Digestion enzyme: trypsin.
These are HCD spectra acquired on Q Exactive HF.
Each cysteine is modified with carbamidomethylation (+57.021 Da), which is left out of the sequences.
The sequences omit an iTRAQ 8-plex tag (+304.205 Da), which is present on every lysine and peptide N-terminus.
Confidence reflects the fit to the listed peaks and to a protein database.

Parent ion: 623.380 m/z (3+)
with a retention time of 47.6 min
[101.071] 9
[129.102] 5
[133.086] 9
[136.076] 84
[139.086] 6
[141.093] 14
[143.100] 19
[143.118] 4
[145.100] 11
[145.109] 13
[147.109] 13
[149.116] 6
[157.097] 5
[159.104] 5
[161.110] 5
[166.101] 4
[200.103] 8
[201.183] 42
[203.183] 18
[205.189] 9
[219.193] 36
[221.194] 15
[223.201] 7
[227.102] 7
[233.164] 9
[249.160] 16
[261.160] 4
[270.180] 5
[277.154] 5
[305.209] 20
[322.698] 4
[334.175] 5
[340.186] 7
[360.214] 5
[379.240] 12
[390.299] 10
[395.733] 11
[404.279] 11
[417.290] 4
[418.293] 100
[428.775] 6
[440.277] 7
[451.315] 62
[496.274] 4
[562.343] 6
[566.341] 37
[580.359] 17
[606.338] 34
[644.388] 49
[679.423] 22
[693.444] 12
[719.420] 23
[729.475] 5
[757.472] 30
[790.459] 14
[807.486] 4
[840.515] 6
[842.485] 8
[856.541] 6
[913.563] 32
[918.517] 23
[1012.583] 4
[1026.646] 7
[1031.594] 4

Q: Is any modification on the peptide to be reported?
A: No reportable modification.

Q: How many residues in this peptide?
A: A total of 11 residues.

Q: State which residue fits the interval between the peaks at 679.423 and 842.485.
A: The interval measures 163.062 and matches tyrosine (Y), residue mass 163.063.

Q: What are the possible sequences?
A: LPEIVGLYLDK
Probability: 99%
Also possible: nothing close

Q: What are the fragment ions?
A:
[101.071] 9 n/a
[129.102] 5 internal VG-CO
[133.086] 9 n/a
[136.076] 84 Imm-Y
[139.086] 6 n/a
[141.093] 14 n/a
[143.100] 19 n/a
[143.118] 4 n/a
[145.100] 11 n/a
[145.109] 13 n/a
[147.109] 13 n/a
[149.116] 6 n/a
[157.097] 5 internal VG
[159.104] 5 n/a
[161.110] 5 n/a
[166.101] 4 n/a
[200.103] 8 n/a
[201.183] 42 n/a
[203.183] 18 n/a
[205.189] 9 n/a
[219.193] 36 n/a
[221.194] 15 n/a
[223.201] 7 n/a
[227.102] 7 internal PE
[233.164] 9 n/a
[249.160] 16 internal LY-CO
[261.160] 4 n/a
[270.180] 5 internal IVG
[277.154] 5 internal LY
[305.209] 20 tag ion
[322.698] 4 n/a
[334.175] 5 internal GLY
[340.186] 7 internal PEI
[360.214] 5 n/a
[379.240] 12 n/a
[390.299] 10 a1
[395.733] 11 n/a
[404.279] 11 n/a
[417.290] 4 n/a
[418.293] 100 b1
[428.775] 6 n/a
[440.277] 7 n/a
[451.315] 62 y1
[496.274] 4 internal PEIVG
[562.343] 6 n/a
[566.341] 37 y2
[580.359] 17 n/a
[606.338] 34 n/a
[644.388] 49 b3
[679.423] 22 y3
[693.444] 12 n/a
[719.420] 23 n/a
[729.475] 5 a4
[757.472] 30 b4
[790.459] 14 n/a
[807.486] 4 n/a
[840.515] 6 n/a
[842.485] 8 y4
[856.541] 6 b5
[913.563] 32 b6
[918.517] 23 n/a
[1012.583] 4 y6
[1026.646] 7 b7
[1031.594] 4 n/a
Apparently also in the isolation window: VSDIAQLFLEK, 3+, precursor 624.37. Ions: y2 580.359, b3 606.338, y3 693.444, b4 719.420, b5 790.459, b6 918.517, b7 1031.594